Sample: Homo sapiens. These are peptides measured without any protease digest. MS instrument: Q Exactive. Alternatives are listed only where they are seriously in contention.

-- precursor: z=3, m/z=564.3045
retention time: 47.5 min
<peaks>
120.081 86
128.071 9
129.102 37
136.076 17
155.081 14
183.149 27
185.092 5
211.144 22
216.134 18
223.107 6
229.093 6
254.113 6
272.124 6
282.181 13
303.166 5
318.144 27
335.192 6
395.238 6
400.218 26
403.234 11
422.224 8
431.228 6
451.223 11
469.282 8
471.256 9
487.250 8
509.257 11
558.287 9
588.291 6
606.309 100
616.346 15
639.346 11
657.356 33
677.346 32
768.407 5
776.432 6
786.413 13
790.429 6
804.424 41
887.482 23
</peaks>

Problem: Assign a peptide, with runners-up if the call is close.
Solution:
1. STKGPSVFPLAPSSKST: high

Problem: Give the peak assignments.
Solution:
335.192  y3
422.224  y4
509.257  y5
606.309  y6
677.346  y7
790.429  y8
887.482  y9
471.256  b5
558.287  b6
657.356  b7
804.424  b8
639.346  b7-18
776.432  a8
155.081  int(GP)
183.149  int(PL-28)
185.092  int(PS)
211.144  int(PL)
216.134  int(SK)
254.113  int(PSS-18)
272.124  int(PSS)
282.181  int(PLA)
303.166  int(SSK)
400.218  int(PSSK)
431.228  int(PSVF)
487.250  int(PSSKS)
120.081  F immonium